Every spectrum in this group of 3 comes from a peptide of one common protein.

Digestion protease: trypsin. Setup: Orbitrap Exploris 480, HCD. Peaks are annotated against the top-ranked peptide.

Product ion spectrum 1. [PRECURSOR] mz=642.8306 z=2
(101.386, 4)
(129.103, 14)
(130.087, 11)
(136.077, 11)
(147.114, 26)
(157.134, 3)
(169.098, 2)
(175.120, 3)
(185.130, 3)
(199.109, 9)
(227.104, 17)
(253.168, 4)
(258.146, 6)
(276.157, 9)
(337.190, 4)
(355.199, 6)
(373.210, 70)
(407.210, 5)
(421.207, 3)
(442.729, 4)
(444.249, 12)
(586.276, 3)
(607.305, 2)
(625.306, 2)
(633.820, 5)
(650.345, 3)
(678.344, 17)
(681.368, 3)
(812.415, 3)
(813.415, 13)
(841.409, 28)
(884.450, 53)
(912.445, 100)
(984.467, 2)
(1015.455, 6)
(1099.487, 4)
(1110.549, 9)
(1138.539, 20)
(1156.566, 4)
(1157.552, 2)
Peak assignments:
- y1, 147.114
- y2, 276.157
- y3, 373.210
- y4, 444.249
- y9, 1015.455
- b5++, 258.146
- b6, 678.344
- b7, 841.409
- b7++, 421.207
- b8, 912.445
- b10, 1138.539
- y1-H2O, 129.103
- y1-NH3, 130.087
- y3-H2O, 355.199
- b2-NH3, 253.168
- a6, 650.345
- a7, 813.415
- a8, 884.450
- a10, 1110.549
- precursor-H2O++, 633.820
- int. AP, 169.098
- int. PE-CO, 199.109
- int. PE, 227.104
- imm. Y, 136.077
Plausible peptides:
1. IRGMGYYAPEK	confident, 99%

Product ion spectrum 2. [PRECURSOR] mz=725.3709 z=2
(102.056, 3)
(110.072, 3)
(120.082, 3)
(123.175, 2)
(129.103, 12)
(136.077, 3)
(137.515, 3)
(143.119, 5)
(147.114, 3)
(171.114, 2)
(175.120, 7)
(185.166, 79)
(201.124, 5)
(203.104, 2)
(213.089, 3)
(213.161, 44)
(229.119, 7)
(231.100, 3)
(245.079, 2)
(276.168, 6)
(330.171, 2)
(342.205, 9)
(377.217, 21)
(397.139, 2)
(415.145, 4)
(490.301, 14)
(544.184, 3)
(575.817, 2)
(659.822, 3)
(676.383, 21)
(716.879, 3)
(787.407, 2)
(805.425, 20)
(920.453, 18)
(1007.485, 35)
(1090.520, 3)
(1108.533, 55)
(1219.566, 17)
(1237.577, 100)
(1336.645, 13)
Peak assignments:
- y1, 175.120
- y2, 276.168
- y3, 377.217
- y4, 490.301
- y5, 676.383
- y6, 805.425
- y7, 920.453
- y8, 1007.485
- y9, 1108.533
- y10, 1237.577
- y11, 1336.645
- b2, 213.161
- b3, 342.205
- y6-H2O, 787.407
- y9-H2O, 1090.520
- y10-H2O, 1219.566
- y11-H2O++, 659.822
- a2, 185.166
- int. VE-CO, 201.124
- int. TT, 203.104
- int. ET-H2O, 213.089
- int. VE, 229.119
- int. ET, 231.100
- int. DE, 245.079
- int. VET, 330.171
- imm. E, 102.056
Plausible peptides:
1. IVETSDEWITTR	confident, 99%

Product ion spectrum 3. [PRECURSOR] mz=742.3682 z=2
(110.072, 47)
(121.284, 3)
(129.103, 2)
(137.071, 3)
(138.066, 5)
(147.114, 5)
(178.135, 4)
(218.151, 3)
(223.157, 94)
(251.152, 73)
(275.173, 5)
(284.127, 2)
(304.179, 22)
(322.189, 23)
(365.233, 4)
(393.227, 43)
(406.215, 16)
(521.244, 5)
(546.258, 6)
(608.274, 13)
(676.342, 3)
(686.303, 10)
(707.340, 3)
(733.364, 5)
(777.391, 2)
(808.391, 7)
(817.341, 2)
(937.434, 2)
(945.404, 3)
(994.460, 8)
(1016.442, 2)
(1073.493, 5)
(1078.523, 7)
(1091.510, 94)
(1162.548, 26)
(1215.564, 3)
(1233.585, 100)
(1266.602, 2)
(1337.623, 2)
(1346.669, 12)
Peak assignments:
- y1, 147.114
- y2, 218.151
- y3, 275.173
- y4, 406.215
- y5, 521.244
- y6, 608.274
- y7, 707.340
- y8, 808.391
- y9, 937.434
- y10, 994.460
- y11, 1091.510
- y11++, 546.258
- y12, 1162.548
- y13, 1233.585
- y14, 1346.669
- b2, 251.152
- b3, 322.189
- b4, 393.227
- b7, 676.342
- b8, 777.391
- b11, 1078.523
- b14, 1337.623
- y1-H2O, 129.103
- y11-H2O, 1073.493
- y13-H2O, 1215.564
- b3-H2O, 304.179
- a2, 223.157
- a4, 365.233
- precursor-H2O++, 733.364
- int. PGE, 284.127
- imm. H, 110.072
Plausible peptides:
1. HIAAPGETVSDMGAK	confident, 99%

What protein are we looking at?
Beta-ketoacyl-[acyl-carrier-protein] synthase III (fabH, A0A4P6HM95, Solidesulfovibrio carbinolicus).

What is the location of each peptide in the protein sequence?
IRGMGYYAPEK (7-17), IVETSDEWITTR (27-38), HIAAPGETVSDMGAK (45-59).

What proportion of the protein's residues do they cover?
covered=38; length=330 residues; coverage=12%